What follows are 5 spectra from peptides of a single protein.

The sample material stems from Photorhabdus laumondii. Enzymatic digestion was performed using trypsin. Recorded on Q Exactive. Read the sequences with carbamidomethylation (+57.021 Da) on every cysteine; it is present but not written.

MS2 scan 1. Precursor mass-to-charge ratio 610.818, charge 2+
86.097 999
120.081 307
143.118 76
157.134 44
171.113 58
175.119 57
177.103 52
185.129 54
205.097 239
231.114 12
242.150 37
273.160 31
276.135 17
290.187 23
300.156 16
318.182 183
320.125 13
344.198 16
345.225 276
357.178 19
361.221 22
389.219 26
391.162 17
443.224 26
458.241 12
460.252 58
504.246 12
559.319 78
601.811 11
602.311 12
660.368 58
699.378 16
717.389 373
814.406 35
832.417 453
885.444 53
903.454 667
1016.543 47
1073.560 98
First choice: FGIADGTVDGLR
Match probability: 0.99
Identified fragments: 86.097 immonium L/I | 120.081 immonium F | 143.118 int GI-CO | 157.134 int IA-CO | 171.113 int GI | 175.119 y1 | 177.103 a2 | 185.129 int IA | 205.097 b2 | 242.150 int GIA | 290.187 a3 | 300.156 int IAD | 318.182 b3 | 345.225 y3 | 357.178 int GIAD | 361.221 a4 | 389.219 b4 | 443.224 y4-NH3 | 460.252 y4 | 504.246 b5 | 559.319 y5 | 601.811 parent-H2O++ | 602.311 parent-H2O++ 13C | 660.368 y6 | 699.378 y7-H2O | 717.389 y7 | 814.406 y8-H2O | 832.417 y8 | 885.444 y9-H2O | 903.454 y9 | 1016.543 y10 | 1073.560 y11

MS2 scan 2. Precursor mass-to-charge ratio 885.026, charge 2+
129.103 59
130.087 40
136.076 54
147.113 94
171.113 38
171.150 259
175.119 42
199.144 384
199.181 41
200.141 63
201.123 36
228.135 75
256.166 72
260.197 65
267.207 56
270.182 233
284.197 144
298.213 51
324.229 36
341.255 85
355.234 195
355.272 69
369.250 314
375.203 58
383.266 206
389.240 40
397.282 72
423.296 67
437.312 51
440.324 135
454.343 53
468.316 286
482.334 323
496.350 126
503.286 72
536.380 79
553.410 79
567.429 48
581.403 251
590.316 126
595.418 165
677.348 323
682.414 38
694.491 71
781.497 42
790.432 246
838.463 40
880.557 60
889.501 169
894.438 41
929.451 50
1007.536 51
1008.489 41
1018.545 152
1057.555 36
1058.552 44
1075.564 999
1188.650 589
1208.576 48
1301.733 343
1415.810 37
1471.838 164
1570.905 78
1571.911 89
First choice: VVVGLLLGEVISSNELK
Match probability: 0.99
Identified fragments: 129.103 y1-H2O | 130.087 y1-NH3 | 147.113 y1 | 171.113 int GL | 171.150 a2 | 199.144 b2 | 201.123 int IS | 256.166 int VVG | 260.197 y2 | 270.182 int VGL | 284.197 int GLL | 298.213 b3 | 355.234 b4 | 369.250 int VVGL | 383.266 int VGLL | 389.240 y3 | 397.282 int GLLL | 440.324 a5 | 468.316 b5 | 503.286 y4 | 553.410 a6 | 581.403 b6 | 590.316 y5 | 677.348 y6 | 694.491 b7 | 790.432 y7 | 880.557 b9 | 889.501 y8 | 1018.545 y9 | 1057.555 y10-H2O | 1058.552 y10-H2O 13C | 1075.564 y10 | 1188.650 y11 | 1301.733 y12 | 1471.838 y14 | 1570.905 y15 | 1571.911 y15 13C

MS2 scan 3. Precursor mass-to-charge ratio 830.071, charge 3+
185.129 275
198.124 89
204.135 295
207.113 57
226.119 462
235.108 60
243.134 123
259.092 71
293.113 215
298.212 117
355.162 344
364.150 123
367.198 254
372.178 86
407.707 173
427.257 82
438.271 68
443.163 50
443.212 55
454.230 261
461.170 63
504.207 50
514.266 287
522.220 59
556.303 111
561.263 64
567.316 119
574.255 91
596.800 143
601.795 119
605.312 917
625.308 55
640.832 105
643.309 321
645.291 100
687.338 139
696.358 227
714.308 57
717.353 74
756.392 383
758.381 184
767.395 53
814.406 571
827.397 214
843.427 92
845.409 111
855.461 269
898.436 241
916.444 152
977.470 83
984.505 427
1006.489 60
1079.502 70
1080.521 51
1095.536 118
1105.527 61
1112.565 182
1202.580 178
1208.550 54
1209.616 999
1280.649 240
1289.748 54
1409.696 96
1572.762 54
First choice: ALIEEMASAYEAPQEVIEFYGK
Match probability: 0.99
Identified fragments: 185.129 b2 | 198.124 int PQ-CO | 204.135 y2 | 207.113 int AY-CO | 226.119 int PQ | 235.108 int AY | 243.134 int IE | 259.092 int EE | 293.113 int YE | 298.212 b3 | 355.162 int PQE | 364.150 int AYE | 367.198 y3 | 372.178 int IEE | 427.257 b4 | 454.230 int PQEV | 461.170 int EEMA | 514.266 y4 | 556.303 b5 | 567.316 int PQEVI | 596.800 y10-NH3++ | 605.312 y10++ | 640.832 y11++ | 643.309 y5 | 687.338 b6 | 696.358 int PQEVIE | 756.392 y6 | 758.381 b7 | 827.397 b8-H2O | 845.409 b8 | 855.461 y7 | 898.436 b9-H2O | 916.444 b9 | 984.505 y8 | 1079.502 b10 | 1080.521 b10 13C | 1095.536 y9-NH3 | 1112.565 y9 | 1208.550 b11 | 1209.616 y10 | 1280.649 y11 | 1409.696 y12 | 1572.762 y13

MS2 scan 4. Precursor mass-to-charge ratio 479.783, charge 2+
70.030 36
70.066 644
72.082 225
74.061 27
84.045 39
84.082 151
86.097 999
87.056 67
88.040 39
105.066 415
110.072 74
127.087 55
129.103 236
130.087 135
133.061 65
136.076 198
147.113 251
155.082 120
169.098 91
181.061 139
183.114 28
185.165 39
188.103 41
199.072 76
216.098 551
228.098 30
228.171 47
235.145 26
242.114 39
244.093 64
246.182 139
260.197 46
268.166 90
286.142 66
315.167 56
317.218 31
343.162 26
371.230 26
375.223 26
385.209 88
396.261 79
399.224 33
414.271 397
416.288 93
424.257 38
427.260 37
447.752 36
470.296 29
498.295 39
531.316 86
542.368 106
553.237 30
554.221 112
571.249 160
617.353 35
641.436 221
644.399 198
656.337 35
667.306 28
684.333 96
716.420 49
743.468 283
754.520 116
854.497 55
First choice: SQVIDGLVK
Match probability: 0.99
Identified fragments: 72.082 immonium V | 84.045 immonium Q-NH3 | 84.082 immonium K-NH3 | 86.097 immonium L/I | 88.040 immonium D | 129.103 y1-H2O | 130.087 y1-NH3 | 147.113 y1 | 188.103 a2 | 199.072 b2-NH3 | 216.098 b2 | 228.171 y2-H2O | 246.182 y2 | 286.142 int IDG | 315.167 b3 | 385.209 int VIDG | 399.224 int IDGL | 416.288 y4 | 427.260 y8-H2O++ | 531.316 y5 | 644.399 y6 | 743.468 y7 | 854.497 y8-NH3

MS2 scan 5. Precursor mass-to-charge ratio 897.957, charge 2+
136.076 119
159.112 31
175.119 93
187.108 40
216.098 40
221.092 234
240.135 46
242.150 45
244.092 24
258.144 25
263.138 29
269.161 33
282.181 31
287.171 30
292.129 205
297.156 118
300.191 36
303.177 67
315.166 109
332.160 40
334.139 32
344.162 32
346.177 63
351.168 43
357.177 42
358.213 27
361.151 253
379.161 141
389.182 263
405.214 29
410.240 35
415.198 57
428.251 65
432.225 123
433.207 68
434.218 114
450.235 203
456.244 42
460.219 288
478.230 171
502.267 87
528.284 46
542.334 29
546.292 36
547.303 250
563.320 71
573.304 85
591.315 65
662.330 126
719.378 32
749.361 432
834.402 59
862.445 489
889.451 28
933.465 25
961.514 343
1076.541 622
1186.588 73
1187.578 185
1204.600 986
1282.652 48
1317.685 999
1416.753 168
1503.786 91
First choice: YGASVIQDVLSDLMQR
Match probability: 0.99
Identified fragments: 136.076 immonium Y | 159.112 int SV-CO | 175.119 y1 | 187.108 int SV | 216.098 int GAS | 221.092 b2 | 240.135 int ASV-H2O | 242.150 int IQ | 244.092 int QD | 258.144 int ASV | 282.181 int SVI-H2O | 292.129 b3 | 300.191 int SVI | 303.177 y2 | 315.166 int GASV | 351.168 a4 | 357.177 int IQD | 361.151 b4-H2O | 379.161 b4 | 428.251 int SVIQ | 434.218 y3 | 450.235 a5 | 456.244 int VIQD | 460.219 b5-H2O | 478.230 b5 | 547.303 y4 | 563.320 a6 | 573.304 b6-H2O | 591.315 b6 | 662.330 y5 | 719.378 b7 | 749.361 y6 | 834.402 b8 | 862.445 y7 | 889.451 parent-NH3++ | 933.465 b9 | 961.514 y8 | 1076.541 y9 | 1186.588 y10-H2O | 1187.578 y10-NH3 | 1204.600 y10 | 1317.685 y11 | 1416.753 y12 | 1503.786 y13

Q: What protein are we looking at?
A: Trigger factor (tig, Q7N0L2).

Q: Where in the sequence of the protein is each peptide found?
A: YGASVIQDVLSDLMQR (58-73), FGIADGTVDGLR (256-267), SQVIDGLVK (288-296), VVVGLLLGEVISSNELK (345-361), ALIEEMASAYEAPQEVIEFYGK (369-390).

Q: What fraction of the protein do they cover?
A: The covered part amounts to 76 of 434 residues (18%).